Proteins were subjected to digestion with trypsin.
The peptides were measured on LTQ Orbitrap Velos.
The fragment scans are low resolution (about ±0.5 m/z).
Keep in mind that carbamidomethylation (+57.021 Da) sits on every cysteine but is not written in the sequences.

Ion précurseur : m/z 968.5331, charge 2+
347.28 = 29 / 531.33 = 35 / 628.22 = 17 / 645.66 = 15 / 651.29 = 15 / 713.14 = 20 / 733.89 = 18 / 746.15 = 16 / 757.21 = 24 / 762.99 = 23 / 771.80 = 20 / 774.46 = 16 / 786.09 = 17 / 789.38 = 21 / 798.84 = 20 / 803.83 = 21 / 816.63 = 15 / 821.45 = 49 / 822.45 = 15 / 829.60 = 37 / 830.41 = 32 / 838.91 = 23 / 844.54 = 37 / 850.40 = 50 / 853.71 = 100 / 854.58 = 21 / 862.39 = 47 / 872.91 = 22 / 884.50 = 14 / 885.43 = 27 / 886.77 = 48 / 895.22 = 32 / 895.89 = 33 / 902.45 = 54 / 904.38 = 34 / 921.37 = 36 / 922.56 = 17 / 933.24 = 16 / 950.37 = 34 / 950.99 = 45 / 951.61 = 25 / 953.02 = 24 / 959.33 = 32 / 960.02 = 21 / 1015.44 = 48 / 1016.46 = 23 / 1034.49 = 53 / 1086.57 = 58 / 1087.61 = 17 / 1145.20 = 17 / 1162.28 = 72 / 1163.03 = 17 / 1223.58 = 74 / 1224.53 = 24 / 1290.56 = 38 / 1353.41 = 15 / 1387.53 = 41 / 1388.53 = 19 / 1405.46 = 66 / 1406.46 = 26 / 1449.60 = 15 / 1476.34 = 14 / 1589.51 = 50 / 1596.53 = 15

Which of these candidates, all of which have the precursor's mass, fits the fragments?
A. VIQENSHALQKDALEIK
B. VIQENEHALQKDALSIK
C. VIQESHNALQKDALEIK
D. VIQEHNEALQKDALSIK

VIQENEHALQKDALSIK, labeled B. A count of matched b and y ions gives 7 for A, 22 for B, 7 for C and 20 for D.

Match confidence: very strong
Labelled peaks: {"y3": 347.28, "y5": 531.33, "y6-H2O": 628.22, "b6": 713.14, "y13^2": 733.89, "y7": 774.46, "b15^2": 838.91, "b7": 850.40, "y15^2": 862.39, "y8-H2O": 884.50, "y8-NH3": 885.43, "y8": 902.45, "b8": 921.37, "b8+i": 922.56, "p-H2O^2": 959.33, "y9": 1015.44, "b9": 1034.49, "y10": 1086.57, "y10+i": 1087.61, "b10": 1162.28, "y11": 1223.58, "y11+i": 1224.53, "b11": 1290.56, "b12-H2O": 1387.53, "b12-H2O+i": 1388.53, "b12": 1405.46, "b12+i": 1406.46, "y13-NH3": 1449.60, "b14": 1589.51}